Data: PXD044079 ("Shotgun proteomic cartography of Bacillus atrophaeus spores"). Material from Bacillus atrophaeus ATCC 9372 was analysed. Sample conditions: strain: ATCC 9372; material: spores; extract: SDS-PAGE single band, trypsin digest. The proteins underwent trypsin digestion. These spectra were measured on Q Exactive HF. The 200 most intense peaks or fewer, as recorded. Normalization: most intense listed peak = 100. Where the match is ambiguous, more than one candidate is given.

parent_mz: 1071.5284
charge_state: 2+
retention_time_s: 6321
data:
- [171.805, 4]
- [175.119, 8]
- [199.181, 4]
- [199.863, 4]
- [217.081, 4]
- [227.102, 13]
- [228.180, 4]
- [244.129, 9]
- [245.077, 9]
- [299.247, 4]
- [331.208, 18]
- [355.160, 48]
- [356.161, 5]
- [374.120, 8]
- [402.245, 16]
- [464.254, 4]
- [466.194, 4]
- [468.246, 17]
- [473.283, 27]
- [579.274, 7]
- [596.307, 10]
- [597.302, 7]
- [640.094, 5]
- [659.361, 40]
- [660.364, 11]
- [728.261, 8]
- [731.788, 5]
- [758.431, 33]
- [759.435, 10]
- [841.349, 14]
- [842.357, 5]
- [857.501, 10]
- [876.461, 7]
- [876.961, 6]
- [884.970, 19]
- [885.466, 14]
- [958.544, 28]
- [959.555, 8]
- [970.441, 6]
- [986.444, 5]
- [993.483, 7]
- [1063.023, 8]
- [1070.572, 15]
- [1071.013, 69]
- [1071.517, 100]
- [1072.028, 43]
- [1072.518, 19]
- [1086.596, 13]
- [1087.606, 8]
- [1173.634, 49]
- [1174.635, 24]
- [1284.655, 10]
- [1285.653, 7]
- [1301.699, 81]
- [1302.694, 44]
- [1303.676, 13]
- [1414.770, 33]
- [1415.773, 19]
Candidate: DEEPEQIQSQTVVWAAGVR
Confidence: confident
Could also be: none
Modified residues: none
Formula: C92H144N26O33
Error: +1.6 ppm
Backbone bonds with an ion: 14 of 18
Source protein: NAD-disulfide oxidoreductase (BATR1942_13880, A0ABM5M0M1)
Residues whose order the peaks leave open: D1-E2, P4-Q6, G17-V18
Explained peaks: 175.119 y1; 217.081 a2; 227.102 EP internal; 245.077 b2; 331.208 y3; 355.160 PEQ internal; 356.161 PEQ internal iso1; 374.120 b3; 402.245 y4; 468.246 PEQI internal; 473.283 y5; 596.307 PEQIQ internal; 659.361 y6; 660.364 y6 iso1; 758.431 y7; 759.435 y7 iso1; 841.349 b7; 842.357 b7 iso1; 857.501 y8; 876.461 y16-NH3^2; 876.961 y16-NH3^2 iso1; 884.970 y16^2; 885.466 y16^2 iso1; 958.544 y9; 959.555 y9 iso1; 1063.023 prec-NH3^2; 1086.596 y10; 1087.606 y10 iso1; 1173.634 y11; 1174.635 y11 iso1; 1284.655 y12-NH3; 1285.653 y12-NH3 iso1; 1301.699 y12; 1302.694 y12 iso1; 1414.770 y13; 1415.773 y13 iso1